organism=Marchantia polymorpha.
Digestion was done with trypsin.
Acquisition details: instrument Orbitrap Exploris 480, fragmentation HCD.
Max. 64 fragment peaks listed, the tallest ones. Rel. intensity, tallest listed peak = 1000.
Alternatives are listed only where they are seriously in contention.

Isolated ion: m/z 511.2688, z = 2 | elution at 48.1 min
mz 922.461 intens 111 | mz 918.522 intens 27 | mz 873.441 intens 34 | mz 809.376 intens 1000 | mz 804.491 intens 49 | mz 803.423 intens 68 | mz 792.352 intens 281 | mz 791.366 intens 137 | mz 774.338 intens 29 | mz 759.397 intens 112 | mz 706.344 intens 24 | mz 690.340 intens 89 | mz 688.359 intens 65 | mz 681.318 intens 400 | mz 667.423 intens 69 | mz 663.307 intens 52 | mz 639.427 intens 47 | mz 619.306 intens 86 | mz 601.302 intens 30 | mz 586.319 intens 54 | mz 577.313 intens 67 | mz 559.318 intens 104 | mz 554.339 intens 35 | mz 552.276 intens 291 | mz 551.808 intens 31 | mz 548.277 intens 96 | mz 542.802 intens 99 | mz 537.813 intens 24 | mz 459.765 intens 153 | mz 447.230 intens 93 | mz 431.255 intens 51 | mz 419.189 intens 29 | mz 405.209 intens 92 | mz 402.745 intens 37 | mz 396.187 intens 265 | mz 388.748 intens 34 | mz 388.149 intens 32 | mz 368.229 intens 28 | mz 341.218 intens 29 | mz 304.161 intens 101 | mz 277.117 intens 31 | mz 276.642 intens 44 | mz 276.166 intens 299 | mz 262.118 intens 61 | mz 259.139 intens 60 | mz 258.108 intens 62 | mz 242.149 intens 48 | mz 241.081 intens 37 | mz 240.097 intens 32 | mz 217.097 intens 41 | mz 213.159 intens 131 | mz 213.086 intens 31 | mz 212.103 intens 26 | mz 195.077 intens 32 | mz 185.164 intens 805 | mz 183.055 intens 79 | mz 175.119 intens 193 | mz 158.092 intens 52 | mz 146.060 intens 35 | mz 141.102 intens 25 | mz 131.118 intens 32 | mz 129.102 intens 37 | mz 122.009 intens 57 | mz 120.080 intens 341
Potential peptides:
  VIQEFETR | almost certain, 99%
Formula: C45H72N12O15
Monoisotopic mass: 1020.5240 Da
Mass error: -0.9 ppm
Explained intensity: 67%
Cleavages seen: 7 of 7
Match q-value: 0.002
Fragment ions: 120.080 is imm(F) | 158.092 is y1-NH3 | 175.119 is y1 | 185.164 is a2 | 213.159 is b2 | 240.097 is int. QE-H2O | 242.149 is int. IQ | 258.108 is int. QE | 259.139 is y2-NH3 | 276.166 is y2 | 276.642 is y4(2+) | 277.117 is int. EF | 341.218 is b3 | 396.187 is y6-H2O(2+) | 405.209 is y3 | 552.276 is y4 | 663.307 is y5-H2O | 681.318 is y5 | 791.366 is y6-H2O | 792.352 is y6-NH3 | 809.376 is y6 | 922.461 is y7